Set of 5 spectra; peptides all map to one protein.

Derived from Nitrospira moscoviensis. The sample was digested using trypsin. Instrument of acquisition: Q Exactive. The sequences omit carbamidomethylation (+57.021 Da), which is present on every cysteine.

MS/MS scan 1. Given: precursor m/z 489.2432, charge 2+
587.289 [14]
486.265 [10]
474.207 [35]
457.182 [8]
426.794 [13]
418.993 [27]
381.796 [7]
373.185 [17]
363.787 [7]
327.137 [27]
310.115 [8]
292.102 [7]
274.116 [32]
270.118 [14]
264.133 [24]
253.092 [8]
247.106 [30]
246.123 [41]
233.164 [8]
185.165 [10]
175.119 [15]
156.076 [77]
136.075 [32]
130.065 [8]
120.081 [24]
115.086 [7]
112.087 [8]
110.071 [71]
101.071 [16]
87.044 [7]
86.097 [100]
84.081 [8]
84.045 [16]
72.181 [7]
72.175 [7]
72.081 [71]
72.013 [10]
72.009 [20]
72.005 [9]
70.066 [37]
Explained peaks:
  72.081 imm. V
  84.045 imm. Q-NH3
  86.097 imm. L/I
  101.071 a1
  110.071 imm. H
  120.081 imm. F
  136.075 imm. Y
  156.076 y1
  253.092 y2-NH3
  264.133 a2
  270.118 y2
  274.116 b2-H2O
  310.115 y3-NH3
  327.137 y3
  373.185 b3-H2O
  457.182 y4-NH3
  474.207 y4
  486.265 b4-H2O
  587.289 y5
Best candidate: QYVIFGNH (almost certain, 99%)

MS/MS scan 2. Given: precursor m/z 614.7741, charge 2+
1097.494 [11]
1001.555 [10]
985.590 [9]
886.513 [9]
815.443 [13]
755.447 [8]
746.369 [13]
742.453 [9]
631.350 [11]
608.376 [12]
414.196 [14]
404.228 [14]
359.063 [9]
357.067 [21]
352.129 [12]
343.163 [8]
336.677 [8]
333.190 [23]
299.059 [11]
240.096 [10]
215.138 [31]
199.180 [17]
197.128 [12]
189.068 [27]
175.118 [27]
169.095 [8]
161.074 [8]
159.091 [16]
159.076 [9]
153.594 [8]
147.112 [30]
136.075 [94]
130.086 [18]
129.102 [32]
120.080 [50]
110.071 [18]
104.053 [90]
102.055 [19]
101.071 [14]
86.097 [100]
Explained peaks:
  101.071 imm. Q
  104.053 imm. M
  129.102 y1-H2O
  130.086 y1-NH3
  136.075 imm. Y
  147.112 y1
  159.091 imm. W
  161.074 a2
  189.068 b2
  333.190 y2
  352.129 b3
  404.228 y3
  414.196 int(DVQA)
  631.350 y5
  746.369 y6
  1097.494 y9
Best candidate: MGYMDVQAWK (almost certain, 99%)

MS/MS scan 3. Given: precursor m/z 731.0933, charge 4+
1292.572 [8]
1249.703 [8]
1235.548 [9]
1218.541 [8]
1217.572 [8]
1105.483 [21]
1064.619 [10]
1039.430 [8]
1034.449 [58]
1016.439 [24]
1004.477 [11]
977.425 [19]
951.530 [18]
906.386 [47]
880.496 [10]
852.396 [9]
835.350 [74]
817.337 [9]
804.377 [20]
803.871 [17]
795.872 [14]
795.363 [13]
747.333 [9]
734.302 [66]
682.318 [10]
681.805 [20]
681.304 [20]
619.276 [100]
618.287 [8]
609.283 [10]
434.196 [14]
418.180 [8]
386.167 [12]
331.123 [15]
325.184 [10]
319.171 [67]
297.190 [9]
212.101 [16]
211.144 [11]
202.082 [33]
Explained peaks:
  202.082 b2
  211.144 int(PI)
  212.101 int(GGP)
  319.171 y3
  325.184 int(LGGP)
  331.123 b3
  418.180 y8++
  434.196 y4
  609.283 b12-H2O++
  618.287 b12++
  619.276 y6
  681.304 b14-H2O++
  681.805 b14-H2O++ M+1
  734.302 y7
  795.363 b17-NH3++
  795.872 b17-NH3++ M+1
  803.871 b17++
  804.377 b17++ M+1
  817.337 y8-H2O
  835.350 y8
  852.396 b18++
  906.386 y9
  977.425 y10
  1016.439 y11-H2O
  1034.449 y11
  1039.430 b10
  1105.483 y12
  1218.541 b12-NH3
  1235.548 b12
  1292.572 b13
Best candidate: NSEGDLAQHSPVGSLGGPIAGAATN(+0.98)GQDGSR (almost certain, 99%)

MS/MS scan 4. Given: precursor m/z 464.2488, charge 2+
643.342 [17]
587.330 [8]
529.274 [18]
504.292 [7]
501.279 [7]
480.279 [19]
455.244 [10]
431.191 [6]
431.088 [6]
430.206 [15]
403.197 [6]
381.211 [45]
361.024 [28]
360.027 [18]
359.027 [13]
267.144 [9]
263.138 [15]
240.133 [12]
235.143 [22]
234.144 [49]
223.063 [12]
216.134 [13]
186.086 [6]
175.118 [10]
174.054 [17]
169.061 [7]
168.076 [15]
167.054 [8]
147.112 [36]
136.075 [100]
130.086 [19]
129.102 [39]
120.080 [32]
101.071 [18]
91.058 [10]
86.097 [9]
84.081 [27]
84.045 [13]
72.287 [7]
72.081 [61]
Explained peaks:
  72.081 imm. V
  84.045 imm. Q-NH3
  84.081 imm. K-NH3
  101.071 a1
  120.080 imm. F
  129.102 y1-H2O
  130.086 y1-NH3
  136.075 imm. Y
  147.112 y1
  168.076 b2-H2O
  169.061 b2-NH3
  186.086 b2
  216.134 y2-H2O
  234.144 y2
  235.143 int(VY-CO)
  263.138 int(VY)
  267.144 b3-H2O
  381.211 y3
  430.206 b4-H2O
  431.191 b4-NH3
  455.244 prec-H2O++
  480.279 y4
  529.274 b5-H2O
  643.342 y5
Best candidate: QGVYVFSK (almost certain, 99%)

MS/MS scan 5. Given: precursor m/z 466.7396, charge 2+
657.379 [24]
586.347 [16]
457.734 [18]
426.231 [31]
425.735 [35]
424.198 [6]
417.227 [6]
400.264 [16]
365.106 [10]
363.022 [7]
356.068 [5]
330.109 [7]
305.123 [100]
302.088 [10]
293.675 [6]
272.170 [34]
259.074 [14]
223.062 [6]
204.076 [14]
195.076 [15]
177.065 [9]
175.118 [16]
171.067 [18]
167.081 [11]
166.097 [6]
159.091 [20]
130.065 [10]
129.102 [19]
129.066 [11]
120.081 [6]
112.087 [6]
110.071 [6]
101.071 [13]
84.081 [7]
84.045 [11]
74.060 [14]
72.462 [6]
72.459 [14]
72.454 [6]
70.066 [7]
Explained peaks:
  70.066 imm. P
  84.045 imm. Q-NH3
  84.081 imm. K-NH3
  101.071 a1
  112.087 imm. R-NH3
  159.091 imm. W
  175.118 y1
  259.074 b2-NH3
  272.170 y2
  293.675 y4++
  330.109 b3-NH3
  400.264 y3
  457.734 prec-H2O++
  586.347 y4
  657.379 y5
Best candidate: QM(+15.99)AWKPR (almost certain, 99%)

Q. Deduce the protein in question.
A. Alginate export domain-containing protein (NITMOv2_4425, A0A0K2GIM6).

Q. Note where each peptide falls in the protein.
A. QYVIFGNH (220-227), NSEGDLAQHSPVGSLGGPIAGAATNGQDGSR (263-293), QMAWKPR (403-409), MGYMDVQAWK (451-460), QGVYVFSK (500-507).

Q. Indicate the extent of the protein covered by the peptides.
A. A total of 64 of 568 residues (11%).